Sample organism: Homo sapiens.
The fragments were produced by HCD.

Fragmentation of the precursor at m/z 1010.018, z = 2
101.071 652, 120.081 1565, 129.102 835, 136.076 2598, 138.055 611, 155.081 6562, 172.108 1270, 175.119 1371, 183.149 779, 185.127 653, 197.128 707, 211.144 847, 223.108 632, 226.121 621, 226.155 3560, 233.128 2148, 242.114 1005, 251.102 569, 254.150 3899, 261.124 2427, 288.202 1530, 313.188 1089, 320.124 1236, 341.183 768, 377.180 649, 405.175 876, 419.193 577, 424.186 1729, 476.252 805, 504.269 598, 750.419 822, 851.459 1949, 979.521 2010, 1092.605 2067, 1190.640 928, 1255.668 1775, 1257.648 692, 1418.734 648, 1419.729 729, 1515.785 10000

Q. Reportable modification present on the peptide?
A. No, none.

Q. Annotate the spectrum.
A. 175.119 is y1, 288.202 is y2, 750.419 is y6, 851.459 is y7, 979.521 is y8, 1092.605 is y9, 1255.668 is y10, 1418.734 is y11, 1515.785 is y12, 251.102 is b2, 405.175 is b4, 223.108 is a2, 377.180 is a4, 155.081 is int(PG), 197.128 is int(VP), 233.128 is int(PY-CO), 242.114 is int(SPG), 254.150 is int(PGV), 261.124 is int(PY), 341.183 is int(SPGV), 424.186 is int(PYY), 476.252 is int(QTFV), 101.071 is imm(Q), 120.081 is imm(F), 136.076 is imm(Y), 1419.729 is y11 isotope

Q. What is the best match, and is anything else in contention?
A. YSPGVPYYLQTFVSEIR, probability 0.99

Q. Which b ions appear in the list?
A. b2 and b4.

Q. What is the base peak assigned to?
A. It is y12 at m/z 1515.785: the last 12 residues (PYYLQTFVSEIR), charge 1+.

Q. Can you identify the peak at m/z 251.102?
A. The signal at m/z 251.102 is annotated b2: the first 2 residues (YS), charge 1+.